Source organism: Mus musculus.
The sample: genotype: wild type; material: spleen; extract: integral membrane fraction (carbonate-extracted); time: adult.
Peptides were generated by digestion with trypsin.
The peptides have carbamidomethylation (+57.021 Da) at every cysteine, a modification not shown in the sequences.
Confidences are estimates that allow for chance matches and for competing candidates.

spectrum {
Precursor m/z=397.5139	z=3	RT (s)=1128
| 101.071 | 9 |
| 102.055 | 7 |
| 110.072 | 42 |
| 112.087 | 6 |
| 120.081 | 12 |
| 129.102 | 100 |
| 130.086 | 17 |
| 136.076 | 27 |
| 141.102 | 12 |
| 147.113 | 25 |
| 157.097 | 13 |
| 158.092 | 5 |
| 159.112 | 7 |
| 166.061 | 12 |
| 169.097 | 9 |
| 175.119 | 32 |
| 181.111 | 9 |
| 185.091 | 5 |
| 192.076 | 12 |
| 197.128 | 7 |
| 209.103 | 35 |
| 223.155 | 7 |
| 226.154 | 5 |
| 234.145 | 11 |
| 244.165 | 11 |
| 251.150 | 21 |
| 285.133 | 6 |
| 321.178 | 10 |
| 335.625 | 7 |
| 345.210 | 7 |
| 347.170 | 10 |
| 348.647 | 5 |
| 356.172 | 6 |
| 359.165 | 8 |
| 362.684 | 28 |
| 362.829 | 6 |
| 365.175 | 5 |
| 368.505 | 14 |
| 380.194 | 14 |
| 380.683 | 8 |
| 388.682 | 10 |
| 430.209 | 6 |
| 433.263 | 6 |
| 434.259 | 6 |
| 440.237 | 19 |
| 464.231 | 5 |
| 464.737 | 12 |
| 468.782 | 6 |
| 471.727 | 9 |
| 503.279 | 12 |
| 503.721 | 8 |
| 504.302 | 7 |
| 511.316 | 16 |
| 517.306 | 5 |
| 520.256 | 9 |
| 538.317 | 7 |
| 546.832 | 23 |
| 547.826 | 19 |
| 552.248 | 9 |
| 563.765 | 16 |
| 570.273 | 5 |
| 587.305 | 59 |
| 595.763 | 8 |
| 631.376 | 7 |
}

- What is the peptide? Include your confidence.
  SPM(ox)CHQLSSK
Reliability: 0.99
Alternative assignments: none found

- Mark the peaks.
  129.102 (y1-18); 110.072 (imm H); 147.113 (y1); 130.086 (y1-17); 368.505 (y9(3+)); 157.097 (a2); 234.145 (y2); 321.178 (y3); 471.727 (y8-64(2+)); 552.248 (y9(2+)); 101.071 (imm Q); 595.763 (prec(2+)); 503.721 (y8(2+)); 430.209 (y7(2+)); 434.259 (y4); 185.091 (b2)